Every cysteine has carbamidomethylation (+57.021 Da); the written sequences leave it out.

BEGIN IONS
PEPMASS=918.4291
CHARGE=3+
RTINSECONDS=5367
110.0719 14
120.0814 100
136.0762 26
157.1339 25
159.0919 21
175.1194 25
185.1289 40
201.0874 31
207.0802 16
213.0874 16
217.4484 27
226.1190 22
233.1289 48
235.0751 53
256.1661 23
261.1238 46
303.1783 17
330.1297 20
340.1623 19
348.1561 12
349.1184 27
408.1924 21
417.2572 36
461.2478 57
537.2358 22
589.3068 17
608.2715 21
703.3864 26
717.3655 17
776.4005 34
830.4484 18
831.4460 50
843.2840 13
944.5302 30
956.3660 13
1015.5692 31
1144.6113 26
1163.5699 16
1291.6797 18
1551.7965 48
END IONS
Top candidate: M(+15.99)SNYDTDLFVPYFEAIQK(+114.04)GTGAR
Estimated probability: 0.90
Formula: C122H181N31O40S
Calculated mass: 2752.2803 Da
Mass error: -5.4 ppm
Share of listed intensity explained: 77%
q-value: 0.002
From protein: Alanine--tRNA ligase, cytoplasmic (AARS1, P49588)
Residues: 255-277
Species: Homo sapiens
Peak assignments:
* 175.1194 = y1
* 303.1783 = y3
* 461.2478 = y5
* 703.3864 = y6
* 831.4460 = y7
* 944.5302 = y8
* 1015.5692 = y9
* 1144.6113 = y10
* 1291.6797 = y11
* 1551.7965 = y13
* 776.4005 = y13 2+
* 235.0751 = b2
* 349.1184 = b3
* 843.2840 = b7
* 956.3660 = b8
* 207.0802 = a2
* 157.1339 = int AI-CO
* 185.1289 = int AI
* 201.0874 = int EA
* 233.1289 = int PY-CO
* 261.1238 = int PY
* 348.1561 = int FEA
* 408.1924 = int PYF
* 537.2358 = int PYFE
* 608.2715 = int PYFEA
* 120.0814 = imm(F)
* 136.0762 = imm(Y)

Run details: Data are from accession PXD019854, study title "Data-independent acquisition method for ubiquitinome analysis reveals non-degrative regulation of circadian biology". This sample is of Homo sapiens origin. Sample conditions: strain: U2OS; material: cells; treatment: MG132 (proteasome inhibitor); dose: 10 µM; time: 4 h; medium: DMEM with 10% fetal bovine serum; extract: diGly (K-ε-GG) antibody enrichment; fraction: pool P2. The protease used was trypsin. Note that the data were acquired on Q Exactive with HCD fragmentation.